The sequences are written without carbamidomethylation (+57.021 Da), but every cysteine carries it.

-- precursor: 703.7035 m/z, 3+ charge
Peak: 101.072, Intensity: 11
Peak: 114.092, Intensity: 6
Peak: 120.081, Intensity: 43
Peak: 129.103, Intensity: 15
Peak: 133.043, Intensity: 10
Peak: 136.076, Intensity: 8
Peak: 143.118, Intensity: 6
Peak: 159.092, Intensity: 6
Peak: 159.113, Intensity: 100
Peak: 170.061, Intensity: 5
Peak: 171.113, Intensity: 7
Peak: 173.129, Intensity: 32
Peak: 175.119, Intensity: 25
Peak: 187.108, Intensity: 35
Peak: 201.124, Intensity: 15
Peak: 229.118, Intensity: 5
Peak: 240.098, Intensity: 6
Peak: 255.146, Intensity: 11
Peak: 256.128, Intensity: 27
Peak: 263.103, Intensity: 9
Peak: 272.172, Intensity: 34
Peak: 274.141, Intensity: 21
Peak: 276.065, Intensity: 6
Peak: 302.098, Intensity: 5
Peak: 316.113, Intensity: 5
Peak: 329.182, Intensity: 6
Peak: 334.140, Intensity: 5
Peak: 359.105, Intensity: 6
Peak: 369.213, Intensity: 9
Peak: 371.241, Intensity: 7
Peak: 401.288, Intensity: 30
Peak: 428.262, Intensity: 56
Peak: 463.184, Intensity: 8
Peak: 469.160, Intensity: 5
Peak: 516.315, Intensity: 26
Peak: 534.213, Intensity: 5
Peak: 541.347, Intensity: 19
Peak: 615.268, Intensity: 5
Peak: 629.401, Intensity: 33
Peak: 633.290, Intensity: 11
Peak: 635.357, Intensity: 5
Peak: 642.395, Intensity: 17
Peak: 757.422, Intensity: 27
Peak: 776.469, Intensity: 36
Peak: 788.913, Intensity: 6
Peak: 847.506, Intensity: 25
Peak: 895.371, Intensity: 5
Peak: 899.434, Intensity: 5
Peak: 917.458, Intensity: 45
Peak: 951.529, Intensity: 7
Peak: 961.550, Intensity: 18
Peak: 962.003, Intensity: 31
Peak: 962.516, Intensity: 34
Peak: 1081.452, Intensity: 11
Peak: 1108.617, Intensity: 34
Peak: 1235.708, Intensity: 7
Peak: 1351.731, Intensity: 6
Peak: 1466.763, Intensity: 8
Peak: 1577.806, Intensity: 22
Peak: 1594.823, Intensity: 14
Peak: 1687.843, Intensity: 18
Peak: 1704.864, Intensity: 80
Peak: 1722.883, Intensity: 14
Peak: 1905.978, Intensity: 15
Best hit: SVSIQQDDKFNAFLDLLR
Certainty: secure, 99%
Also possible: none
Modifications: none; Formula: C94H149N25O30; Theoretical neutral mass: 2108.0902 Da; Precursor error: -0.7 ppm; Explained intensity: 62%; From protein: STI1 domain-containing protein (Tb06.4F7.320, Q585Z8); Location: 83-100; Species: Trypanosoma brucei; Neutral mass: 2108.089 Da
Matched peaks: 175.119 y1, 401.288 y3, 516.315 y4, 629.401 y5, 776.469 y6, 847.506 y7, 961.550 y8, 1108.617 y9, 1351.731 y11, 1466.763 y12, 1594.823 y13, 1722.883 y14, 962.003 y16^2+, 187.108 b2, 274.141 b3, 1577.806 y13-17, 788.913 y13-18^2+, 1704.864 y14-18, 1905.978 y16-17, 256.128 b3-18, 369.213 b4-18, 159.113 a2, 173.129 SI-28 internal, 201.124 SI internal, 229.118 LD internal, 329.182 SIQ internal, 101.072 Imm-Q, 120.081 Imm-F

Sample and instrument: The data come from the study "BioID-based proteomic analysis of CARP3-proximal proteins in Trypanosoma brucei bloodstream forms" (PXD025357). Species: Trypanosoma brucei. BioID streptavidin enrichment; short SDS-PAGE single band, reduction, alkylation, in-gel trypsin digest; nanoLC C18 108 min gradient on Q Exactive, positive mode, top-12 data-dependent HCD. The sample: material: cells; time: bloodstream form. Protease for the digest: trypsin. The peptides were measured on Q Exactive. Charge deconvolution was applied to those fragments whose charge was readable.